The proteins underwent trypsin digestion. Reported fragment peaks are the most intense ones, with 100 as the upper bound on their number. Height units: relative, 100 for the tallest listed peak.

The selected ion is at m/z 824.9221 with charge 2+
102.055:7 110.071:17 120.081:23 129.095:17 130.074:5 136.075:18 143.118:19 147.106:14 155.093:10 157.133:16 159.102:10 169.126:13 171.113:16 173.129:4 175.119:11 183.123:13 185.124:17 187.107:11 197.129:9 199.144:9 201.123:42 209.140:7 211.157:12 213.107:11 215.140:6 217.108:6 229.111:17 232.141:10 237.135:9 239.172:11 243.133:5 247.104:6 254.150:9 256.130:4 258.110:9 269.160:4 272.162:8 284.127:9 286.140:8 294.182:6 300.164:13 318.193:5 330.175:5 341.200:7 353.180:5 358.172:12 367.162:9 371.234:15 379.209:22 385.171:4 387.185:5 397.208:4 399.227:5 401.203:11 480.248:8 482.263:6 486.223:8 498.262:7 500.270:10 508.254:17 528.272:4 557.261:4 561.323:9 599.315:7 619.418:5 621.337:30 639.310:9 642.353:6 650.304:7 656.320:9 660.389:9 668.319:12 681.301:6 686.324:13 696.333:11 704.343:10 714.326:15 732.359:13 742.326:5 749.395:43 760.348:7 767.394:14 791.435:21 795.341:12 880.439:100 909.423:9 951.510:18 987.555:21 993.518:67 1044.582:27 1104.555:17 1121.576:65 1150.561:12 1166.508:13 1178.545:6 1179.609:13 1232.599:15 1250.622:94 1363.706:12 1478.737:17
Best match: VAN[+0.9840]LEQLMQLEFGR, probability 0.99
Formula: C72H117N19O23S; Calculated monoisotopic mass: 1647.8290 Da; Precursor error: +0.4 ppm; Matched intensity: 46%; Bond coverage: 12 of 13; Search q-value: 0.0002; Observed mass: 1647.830 Da
Assigned peaks:
175.119 y1
232.141 y2
379.209 y3
508.254 y4
621.337 y5
749.395 y6
880.439 y7
993.518 y8
1121.576 y9
1250.622 y10
1363.706 y11
1478.737 y12
171.113 b2
286.140 b3
399.227 b4
528.272 b5
656.320 b6
732.359 y6-NH3
1104.555 y9-NH3
1232.599 y10-H2O
143.118 a2
500.270 a5
215.140 LE-CO internal
243.133 LE internal
258.110 EQ internal
486.223 N[+0.9840]LEQ internal
102.055 immonium E
120.081 immonium F